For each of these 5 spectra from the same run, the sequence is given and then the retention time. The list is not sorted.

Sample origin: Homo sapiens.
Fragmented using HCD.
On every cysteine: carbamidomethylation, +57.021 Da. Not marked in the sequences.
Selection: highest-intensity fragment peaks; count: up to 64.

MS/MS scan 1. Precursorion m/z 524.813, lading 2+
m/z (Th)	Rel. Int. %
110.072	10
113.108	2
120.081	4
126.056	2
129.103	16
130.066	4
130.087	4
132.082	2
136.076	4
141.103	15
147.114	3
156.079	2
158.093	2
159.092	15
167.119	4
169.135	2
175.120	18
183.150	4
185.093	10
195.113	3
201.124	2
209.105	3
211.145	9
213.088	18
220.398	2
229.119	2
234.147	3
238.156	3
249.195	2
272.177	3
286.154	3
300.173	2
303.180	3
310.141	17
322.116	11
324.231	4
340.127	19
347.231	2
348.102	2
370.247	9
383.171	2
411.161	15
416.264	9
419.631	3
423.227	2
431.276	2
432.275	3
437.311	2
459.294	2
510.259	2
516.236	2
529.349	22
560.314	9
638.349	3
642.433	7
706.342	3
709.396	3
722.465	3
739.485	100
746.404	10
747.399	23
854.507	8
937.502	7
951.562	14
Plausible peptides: {"PPDPLLLQR": "99%"}
Marked peaks: 158.093 is y1-NH3; 167.119 is a2; 175.120 is y1; 183.150 is int(PL-CO); 185.093 is int(PD-CO); 195.113 is b2; 211.145 is int(PL); 213.088 is int(PD); 286.154 is y2-NH3; 303.180 is y2; 310.141 is b3; 324.231 is int(PLL); 370.247 is y6^2; 416.264 is y3; 423.227 is int(PDPL); 437.311 is int(PLLL); 529.349 is y4; 642.433 is y5; 722.465 is y6-NH3; 739.485 is y6; 854.507 is y7; 951.562 is y8
Eluted at 42.9 min

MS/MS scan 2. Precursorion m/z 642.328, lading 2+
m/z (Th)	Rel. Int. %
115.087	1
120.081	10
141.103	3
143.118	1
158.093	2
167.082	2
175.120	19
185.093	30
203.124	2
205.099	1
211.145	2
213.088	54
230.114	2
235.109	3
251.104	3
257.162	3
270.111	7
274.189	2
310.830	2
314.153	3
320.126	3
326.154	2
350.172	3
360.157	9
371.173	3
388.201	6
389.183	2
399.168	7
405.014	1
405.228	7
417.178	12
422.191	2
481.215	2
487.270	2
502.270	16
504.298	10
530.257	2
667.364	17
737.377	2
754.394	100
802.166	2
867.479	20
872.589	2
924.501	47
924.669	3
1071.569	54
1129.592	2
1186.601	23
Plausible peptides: {"PDFGISYVMVR": "99%"}
Marked peaks: 120.081 is immonium F; 158.093 is y1-NH3; 175.120 is y1; 185.093 is a2; 205.099 is int(FG); 213.088 is b2; 251.104 is int(SY); 257.162 is y2-NH3; 274.189 is y2; 320.126 is int(DFG); 350.172 is int(SYV); 360.157 is b3; 388.201 is y3-NH3; 389.183 is a4; 399.168 is b4-H2O; 405.228 is y3; 417.178 is b4; 481.215 is int(SYVM); 487.270 is y4-NH3; 504.298 is y4; 667.364 is y5; 754.394 is y6; 867.479 is y7; 924.501 is y8; 1071.569 is y9; 1186.601 is y10
Eluted at 61.6 min

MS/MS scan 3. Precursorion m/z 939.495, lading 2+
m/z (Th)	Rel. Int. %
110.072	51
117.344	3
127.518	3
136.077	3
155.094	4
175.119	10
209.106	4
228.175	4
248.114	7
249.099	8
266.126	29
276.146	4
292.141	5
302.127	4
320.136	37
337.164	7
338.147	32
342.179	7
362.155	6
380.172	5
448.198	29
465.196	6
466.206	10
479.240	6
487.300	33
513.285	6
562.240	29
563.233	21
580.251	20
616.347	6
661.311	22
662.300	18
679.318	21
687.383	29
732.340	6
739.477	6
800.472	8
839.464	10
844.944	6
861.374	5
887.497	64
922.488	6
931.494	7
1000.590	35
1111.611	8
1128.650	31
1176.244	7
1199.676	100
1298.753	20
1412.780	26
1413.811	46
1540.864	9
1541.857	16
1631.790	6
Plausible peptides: {"EAHQNVAQLSLAEAQLR": "99%"}
Marked peaks: 110.072 is immonium H; 175.119 is y1; 209.106 is int(AH); 266.126 is int(HQ); 320.136 is b3-H2O; 337.164 is int(AHQ); 338.147 is b3; 342.179 is int(QNV); 380.172 is int(HQN); 448.198 is b4-H2O; 466.206 is b4; 479.240 is int(HQNV); 487.300 is y4; 562.240 is b5-H2O; 563.233 is b5-NH3; 580.251 is b5; 616.347 is y5; 661.311 is b6-H2O; 662.300 is b6-NH3; 679.318 is b6; 687.383 is y6; 732.340 is b7-H2O; 800.472 is y7; 839.464 is y15^2; 861.374 is b8-NH3; 887.497 is y8; 1000.590 is y9; 1111.611 is y10-NH3; 1128.650 is y10; 1199.676 is y11; 1298.753 is y12; 1412.780 is y13; 1540.864 is y14; 1541.857 is y14 isotope
Eluted at 44.1 min

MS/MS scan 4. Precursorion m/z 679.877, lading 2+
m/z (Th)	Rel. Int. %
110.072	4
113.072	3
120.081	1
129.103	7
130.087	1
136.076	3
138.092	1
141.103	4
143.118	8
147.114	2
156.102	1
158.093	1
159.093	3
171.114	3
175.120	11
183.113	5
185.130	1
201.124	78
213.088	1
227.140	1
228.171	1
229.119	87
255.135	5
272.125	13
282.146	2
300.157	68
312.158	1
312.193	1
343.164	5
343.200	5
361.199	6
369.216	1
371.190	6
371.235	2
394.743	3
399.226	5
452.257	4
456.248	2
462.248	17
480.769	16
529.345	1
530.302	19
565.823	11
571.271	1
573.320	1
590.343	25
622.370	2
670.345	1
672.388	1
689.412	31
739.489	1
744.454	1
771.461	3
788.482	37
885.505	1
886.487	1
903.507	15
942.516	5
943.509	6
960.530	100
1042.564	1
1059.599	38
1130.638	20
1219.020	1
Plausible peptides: {"DLAVGDVVKTWR": "99%"}
Marked peaks: 143.118 is int(AV-CO); 158.093 is y1-NH3; 159.093 is immonium W; 171.114 is int(AV); 175.120 is y1; 185.130 is int(LA); 201.124 is a2; 228.171 is int(VK); 229.119 is b2; 272.125 is int(VGD); 282.146 is b3-H2O; 300.157 is b3; 343.164 is int(AVGD); 361.199 is y2; 394.743 is y6^2; 399.226 is b4; 452.257 is y7^2; 456.248 is b5; 462.248 is y3; 480.769 is y8^2; 530.302 is y9^2; 565.823 is y10^2; 571.271 is b6; 573.320 is y4-NH3; 590.343 is y4; 622.370 is y11^2; 670.345 is b7; 672.388 is y5-NH3; 689.412 is y5; 771.461 is y6-NH3; 788.482 is y6; 885.505 is y7-H2O; 886.487 is y7-NH3; 903.507 is y7; 942.516 is y8-H2O; 943.509 is y8-NH3; 960.530 is y8; 1042.564 is y9-NH3; 1059.599 is y9; 1130.638 is y10
Eluted at 48.8 min

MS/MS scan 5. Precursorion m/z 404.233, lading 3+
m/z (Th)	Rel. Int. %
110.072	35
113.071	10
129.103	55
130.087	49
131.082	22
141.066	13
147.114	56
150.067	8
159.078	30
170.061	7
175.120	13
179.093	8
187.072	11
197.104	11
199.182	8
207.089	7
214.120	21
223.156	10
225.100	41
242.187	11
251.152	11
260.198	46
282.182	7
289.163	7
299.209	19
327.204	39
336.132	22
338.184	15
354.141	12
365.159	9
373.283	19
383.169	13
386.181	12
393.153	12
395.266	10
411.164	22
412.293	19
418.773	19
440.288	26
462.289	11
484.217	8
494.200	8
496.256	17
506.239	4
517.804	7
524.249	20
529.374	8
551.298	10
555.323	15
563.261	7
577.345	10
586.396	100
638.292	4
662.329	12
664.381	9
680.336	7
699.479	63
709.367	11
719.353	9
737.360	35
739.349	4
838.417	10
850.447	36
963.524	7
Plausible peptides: {"TGESHIGGVLLK": "99%"}
Marked peaks: 110.072 is immonium H; 129.103 is y1-H2O; 130.087 is y1-NH3; 131.082 is a2; 141.066 is b2-H2O; 147.114 is y1; 159.078 is b2; 187.072 is int(GE); 197.104 is int(SH-CO); 207.089 is int(SH-H2O); 214.120 is int(GGV); 223.156 is int(HI-CO); 225.100 is int(SH); 242.187 is y2-H2O; 251.152 is int(HI); 260.198 is y2; 327.204 is int(IGGV); 336.132 is int(ESH-H2O); 338.184 is int(SHI); 354.141 is int(ESH); 373.283 is y3; 411.164 is int(GESH); 418.773 is y8^2; 462.289 is y9^2; 494.200 is b5-H2O; 517.804 is y10-H2O^2; 529.374 is y5; 555.323 is y11^2; 586.396 is y6; 699.479 is y7; 838.417 is b9
Eluted at 35.7 min